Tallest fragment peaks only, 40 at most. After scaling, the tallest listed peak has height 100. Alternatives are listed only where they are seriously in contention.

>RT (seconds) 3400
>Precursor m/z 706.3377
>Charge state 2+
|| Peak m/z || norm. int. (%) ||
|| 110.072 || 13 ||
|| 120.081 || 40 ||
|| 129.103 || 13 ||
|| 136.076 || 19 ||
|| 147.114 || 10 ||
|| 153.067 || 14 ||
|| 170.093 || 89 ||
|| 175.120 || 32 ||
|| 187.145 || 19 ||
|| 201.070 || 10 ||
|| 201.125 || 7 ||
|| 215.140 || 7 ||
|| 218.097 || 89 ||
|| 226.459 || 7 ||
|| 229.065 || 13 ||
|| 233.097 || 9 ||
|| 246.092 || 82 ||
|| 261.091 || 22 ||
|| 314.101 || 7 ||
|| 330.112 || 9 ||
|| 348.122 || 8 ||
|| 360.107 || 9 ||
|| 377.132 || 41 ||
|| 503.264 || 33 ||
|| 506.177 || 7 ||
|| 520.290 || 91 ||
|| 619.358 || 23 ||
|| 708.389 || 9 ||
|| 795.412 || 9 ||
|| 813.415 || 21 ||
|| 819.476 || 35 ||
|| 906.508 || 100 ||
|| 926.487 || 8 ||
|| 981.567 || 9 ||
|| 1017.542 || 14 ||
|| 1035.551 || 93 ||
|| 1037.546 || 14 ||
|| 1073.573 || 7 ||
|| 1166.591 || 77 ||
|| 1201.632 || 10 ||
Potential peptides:
1. NMMESLSVPTFR: 99%
Modified residues: none | Mass error: -1.9 ppm | Intensity explained: 74% | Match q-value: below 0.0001 | Observed mass: 1410.661 Da
Labelled peaks: 175.120 = y1, 520.290 = y4, 619.358 = y5, 819.476 = y7, 906.508 = y8, 1035.551 = y9, 1166.591 = y10, 246.092 = b2, 377.132 = b3, 506.177 = b4, 503.264 = y4-NH3, 1017.542 = y9-H2O, 229.065 = b2-NH3, 360.107 = b3-NH3, 218.097 = a2, 201.125 = int. SL, 233.097 = int. ME-CO, 261.091 = int. ME, 330.112 = int. MES-H2O, 348.122 = int. MES, 120.081 = F immonium

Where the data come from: Peptides were produced with trypsin as the protease. Precursor fragmentation: HCD.